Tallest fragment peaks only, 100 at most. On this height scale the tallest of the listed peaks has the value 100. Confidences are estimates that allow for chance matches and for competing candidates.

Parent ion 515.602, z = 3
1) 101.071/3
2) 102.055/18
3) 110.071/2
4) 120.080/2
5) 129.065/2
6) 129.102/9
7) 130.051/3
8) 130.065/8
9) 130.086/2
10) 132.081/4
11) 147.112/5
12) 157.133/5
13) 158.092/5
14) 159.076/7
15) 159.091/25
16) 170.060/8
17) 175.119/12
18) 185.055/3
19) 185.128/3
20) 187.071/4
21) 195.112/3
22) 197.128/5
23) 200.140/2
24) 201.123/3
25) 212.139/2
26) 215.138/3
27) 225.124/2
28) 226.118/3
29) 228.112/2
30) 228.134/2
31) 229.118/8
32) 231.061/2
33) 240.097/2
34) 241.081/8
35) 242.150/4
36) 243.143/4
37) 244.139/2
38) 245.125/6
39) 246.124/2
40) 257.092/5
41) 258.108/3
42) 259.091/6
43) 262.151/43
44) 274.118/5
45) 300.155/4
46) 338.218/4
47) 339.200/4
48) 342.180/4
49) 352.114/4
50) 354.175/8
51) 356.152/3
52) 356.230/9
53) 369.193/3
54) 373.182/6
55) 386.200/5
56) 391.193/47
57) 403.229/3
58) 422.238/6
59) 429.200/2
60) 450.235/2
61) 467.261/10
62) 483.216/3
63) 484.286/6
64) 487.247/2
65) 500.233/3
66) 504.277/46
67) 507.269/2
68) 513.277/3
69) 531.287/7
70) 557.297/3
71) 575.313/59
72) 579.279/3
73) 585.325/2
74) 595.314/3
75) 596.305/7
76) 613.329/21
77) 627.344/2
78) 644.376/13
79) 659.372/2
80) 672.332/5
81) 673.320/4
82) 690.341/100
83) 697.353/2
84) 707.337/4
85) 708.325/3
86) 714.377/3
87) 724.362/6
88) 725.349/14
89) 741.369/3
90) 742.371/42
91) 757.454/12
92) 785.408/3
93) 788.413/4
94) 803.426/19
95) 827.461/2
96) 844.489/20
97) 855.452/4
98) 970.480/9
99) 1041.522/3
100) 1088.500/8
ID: KNLQEEIDALESR
Reliability: 99%
Formula: C64H109N19O25
Theoretical neutral mass: 1543.7842 Da
Backbone bonds with an ion: 11 of 12
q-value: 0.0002
Neutral mass: 1543.784 Da
Stretches of unproven order: K1-N2
Ion assignments: 101.071 immonium Q, 102.055 immonium E, 157.133 int(AL-28), 158.092 y_1-17, 159.076 int(DA-28), 175.119 y_1, 185.128 int(AL), 187.071 int(DA), 200.140 int(NL-28), 201.123 int(ID-28), 226.118 b_2-17, 228.134 int(NL), 229.118 int(ID), 240.097 int(QE-18), 241.081 int(EE-18), 242.150 int(LQ), 243.143 b_2, 244.139 y_2-18, 245.125 y_2-17, 258.108 int(QE), 259.091 int(EE), 262.151 y_2, 300.155 int(IDA), 338.218 b_3-18, 339.200 b_3-17, 356.230 b_3, 373.182 y_3-18, 391.193 y_3, 429.200 int(EIDA), 467.261 b_4-17, 484.286 b_4, 487.247 y_4-17, 500.233 int(LQEE), 504.277 y_4, 557.297 y_5-18, 575.313 y_5, 595.314 b_5-18, 596.305 b_5-17, 613.329 b_5, 672.332 y_6-18, 673.320 y_6-17, 690.341 y_6, 714.377 a_6, 724.362 b_6-18, 725.349 b_6-17, 742.371 b_6, 785.408 y_7-18, 803.426 y_7, 827.461 a_7, 855.452 b_7, 970.480 b_8, 1041.522 b_9

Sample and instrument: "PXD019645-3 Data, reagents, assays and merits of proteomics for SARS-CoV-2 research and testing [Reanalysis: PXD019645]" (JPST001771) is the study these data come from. Sample conditions: material: cells. Proteolysis was carried out with trypsin. Analysis was carried out on Orbitrap Fusion Lumos.